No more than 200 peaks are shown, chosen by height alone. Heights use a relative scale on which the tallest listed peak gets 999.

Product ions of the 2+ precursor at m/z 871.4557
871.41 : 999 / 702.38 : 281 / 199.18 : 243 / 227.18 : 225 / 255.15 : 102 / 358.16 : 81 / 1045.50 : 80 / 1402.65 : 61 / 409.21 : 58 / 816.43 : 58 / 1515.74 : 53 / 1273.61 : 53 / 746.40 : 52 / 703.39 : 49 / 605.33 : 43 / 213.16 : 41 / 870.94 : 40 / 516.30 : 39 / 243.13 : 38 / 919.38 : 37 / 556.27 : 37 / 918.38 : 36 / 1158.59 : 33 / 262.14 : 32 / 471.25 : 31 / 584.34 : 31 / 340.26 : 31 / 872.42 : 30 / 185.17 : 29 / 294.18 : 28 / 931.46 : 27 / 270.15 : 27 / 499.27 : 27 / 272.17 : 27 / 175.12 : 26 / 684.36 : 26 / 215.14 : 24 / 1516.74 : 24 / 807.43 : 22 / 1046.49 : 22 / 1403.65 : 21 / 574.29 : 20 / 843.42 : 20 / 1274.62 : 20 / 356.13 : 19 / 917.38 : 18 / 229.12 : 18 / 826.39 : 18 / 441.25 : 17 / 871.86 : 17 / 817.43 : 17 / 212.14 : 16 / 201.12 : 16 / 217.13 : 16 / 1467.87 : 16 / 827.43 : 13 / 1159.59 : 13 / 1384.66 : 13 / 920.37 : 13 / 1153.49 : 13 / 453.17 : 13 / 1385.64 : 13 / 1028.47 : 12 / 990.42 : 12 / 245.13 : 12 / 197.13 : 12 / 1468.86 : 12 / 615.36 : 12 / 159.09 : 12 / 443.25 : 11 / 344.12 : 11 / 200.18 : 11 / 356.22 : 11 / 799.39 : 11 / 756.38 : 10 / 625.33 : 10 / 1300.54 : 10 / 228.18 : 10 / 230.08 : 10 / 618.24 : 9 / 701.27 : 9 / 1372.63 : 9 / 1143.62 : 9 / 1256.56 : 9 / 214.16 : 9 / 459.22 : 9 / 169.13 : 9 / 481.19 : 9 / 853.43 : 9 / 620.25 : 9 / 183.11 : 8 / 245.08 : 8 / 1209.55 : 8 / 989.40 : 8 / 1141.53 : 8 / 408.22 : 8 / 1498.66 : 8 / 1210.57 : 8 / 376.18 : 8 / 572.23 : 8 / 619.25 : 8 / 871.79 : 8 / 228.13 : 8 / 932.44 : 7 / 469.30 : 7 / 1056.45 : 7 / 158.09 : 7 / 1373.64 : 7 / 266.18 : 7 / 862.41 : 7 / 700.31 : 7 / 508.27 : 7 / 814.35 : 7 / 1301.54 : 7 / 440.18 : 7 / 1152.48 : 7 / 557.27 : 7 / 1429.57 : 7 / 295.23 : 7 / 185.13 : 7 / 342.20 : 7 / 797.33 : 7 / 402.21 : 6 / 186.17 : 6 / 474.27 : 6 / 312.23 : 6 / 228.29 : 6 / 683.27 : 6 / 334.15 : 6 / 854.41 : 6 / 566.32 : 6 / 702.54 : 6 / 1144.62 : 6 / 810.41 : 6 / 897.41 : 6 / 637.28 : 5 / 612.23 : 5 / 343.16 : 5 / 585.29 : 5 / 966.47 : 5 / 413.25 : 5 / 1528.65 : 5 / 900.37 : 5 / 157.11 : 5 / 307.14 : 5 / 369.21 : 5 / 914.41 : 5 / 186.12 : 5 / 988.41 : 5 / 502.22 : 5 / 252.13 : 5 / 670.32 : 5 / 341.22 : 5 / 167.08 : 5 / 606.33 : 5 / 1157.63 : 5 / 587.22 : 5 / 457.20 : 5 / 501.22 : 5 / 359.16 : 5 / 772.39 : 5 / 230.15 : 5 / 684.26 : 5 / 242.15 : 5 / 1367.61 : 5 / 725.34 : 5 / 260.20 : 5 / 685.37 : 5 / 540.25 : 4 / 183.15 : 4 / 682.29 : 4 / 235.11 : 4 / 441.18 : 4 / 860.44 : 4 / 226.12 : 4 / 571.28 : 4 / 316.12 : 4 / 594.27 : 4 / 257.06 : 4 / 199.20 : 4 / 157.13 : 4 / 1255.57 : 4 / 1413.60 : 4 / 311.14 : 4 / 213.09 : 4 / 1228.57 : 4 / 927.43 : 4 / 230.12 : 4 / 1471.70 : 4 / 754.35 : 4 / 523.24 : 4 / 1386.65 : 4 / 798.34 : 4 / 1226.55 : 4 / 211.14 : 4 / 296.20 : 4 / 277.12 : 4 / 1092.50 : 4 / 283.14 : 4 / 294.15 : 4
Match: IIIEDINDNPPVFDK
P(correct): 0.99
PTMs: none
Monoisotopic mass: 1740.8934 Da
Intensity explained: 41%
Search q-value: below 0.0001
Measured neutral mass: 1740.897 Da
Order not shown by the fragments: P11-V12, D14-K15
Peak annotations: 169.13 internal PV-CO | 197.13 internal PV | 199.18 a2 | 200.18 a2 M+1 | 201.12 internal DI-CO | 215.14 internal IE-CO | 227.18 b2 | 228.18 b2 M+1 | 229.12 internal DI | 230.08 internal ND | 243.13 internal IE | 262.14 y2 | 294.18 internal PPV | 340.26 b3 | 343.16 internal DIN | 358.16 internal IED | 409.21 y3 | 441.25 internal PPVF | 471.25 internal IIED | 556.27 internal PPVFD | 566.32 b5-H2O | 605.33 y5 | 606.33 y5 M+1 | 702.38 y6 | 703.39 y6 M+1 | 816.43 y7 | 817.43 y7 M+1 | 931.46 y8 | 1028.47 y9-NH3 | 1045.50 y9 | 1046.49 y9 M+1 | 1158.59 y10 | 1159.59 y10 M+1 | 1273.61 y11 | 1274.62 y11 M+1 | 1402.65 y12 | 1403.65 y12 M+1 | 1515.74 y13 | 1516.74 y13 M+1

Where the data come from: Organism of origin: Bombyx mori. Sample details: material: whole animal; time: pupa, day 3 post-pupation; stage: pupa. enzyme=trypsin. The peptide ions were fragmented by HCD; the mass spectrometer was Orbitrap Exploris 480.